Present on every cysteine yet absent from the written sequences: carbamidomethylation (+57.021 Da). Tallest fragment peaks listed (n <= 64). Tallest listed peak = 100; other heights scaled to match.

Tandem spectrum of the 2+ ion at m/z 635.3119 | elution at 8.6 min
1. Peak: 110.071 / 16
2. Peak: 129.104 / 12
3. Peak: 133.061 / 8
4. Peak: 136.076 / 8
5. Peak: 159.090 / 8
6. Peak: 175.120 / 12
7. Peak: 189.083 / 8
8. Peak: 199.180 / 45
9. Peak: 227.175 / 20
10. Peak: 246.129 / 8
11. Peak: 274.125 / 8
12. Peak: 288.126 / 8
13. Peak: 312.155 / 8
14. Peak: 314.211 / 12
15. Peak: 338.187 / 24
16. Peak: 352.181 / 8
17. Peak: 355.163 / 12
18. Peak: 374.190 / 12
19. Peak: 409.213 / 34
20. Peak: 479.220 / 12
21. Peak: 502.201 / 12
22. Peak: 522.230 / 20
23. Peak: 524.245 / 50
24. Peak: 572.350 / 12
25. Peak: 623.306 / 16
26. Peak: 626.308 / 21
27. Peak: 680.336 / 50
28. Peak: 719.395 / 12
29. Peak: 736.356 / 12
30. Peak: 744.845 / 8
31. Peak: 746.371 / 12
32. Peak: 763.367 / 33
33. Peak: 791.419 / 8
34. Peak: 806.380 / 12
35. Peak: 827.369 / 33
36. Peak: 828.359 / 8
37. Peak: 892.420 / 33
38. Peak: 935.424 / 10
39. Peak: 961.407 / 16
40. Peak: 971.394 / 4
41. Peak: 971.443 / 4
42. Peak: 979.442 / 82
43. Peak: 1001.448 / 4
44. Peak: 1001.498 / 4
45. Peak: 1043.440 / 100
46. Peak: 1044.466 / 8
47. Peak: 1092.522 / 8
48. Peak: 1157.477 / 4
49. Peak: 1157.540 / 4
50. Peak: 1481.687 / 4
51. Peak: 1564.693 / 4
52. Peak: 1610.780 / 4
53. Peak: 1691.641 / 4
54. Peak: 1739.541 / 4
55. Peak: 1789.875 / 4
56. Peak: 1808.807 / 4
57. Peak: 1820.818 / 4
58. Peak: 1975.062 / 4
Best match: LLSEM(+15.99)GVDAYR, probability 0.99
Theoretical neutral mass: 1268.6071 Da
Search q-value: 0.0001
Neutral mass: 1268.609 Da
Interpreted peaks: y1 = 175.120, y2 = 338.187, y3 = 409.213, y4 = 524.245, y5 = 623.306, y5 2+ = 312.155, y6 = 680.336, y7 = 827.369, y9 = 1043.440, y9 2+ = 522.230, b2 = 227.175, b3 = 314.211, b7 = 746.371, y7-CH4SO = 763.367, y9-CH4SO = 979.442, y10-CH4SO = 1092.522, a2 = 199.180, p-H2O 2+ = 626.308, imm Y = 136.076

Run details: The study asks how after-ripening, which reduces grain dormancy, changes phosphosignaling in barley embryos during water imbibition. Freshly harvested and after-ripened half-grains were imbibed for 0, 1, 3 and 10 h, and the phosphoproteomes of the dissected embryos were compared. Sample details: organism: Hordeum vulgare; strain: Golden Promise; material: embryo; extract: phosphopeptide enrichment (HAMMOC, titania). Peptides were generated by digestion with trypsin. Which instrument? TripleTOF 5600.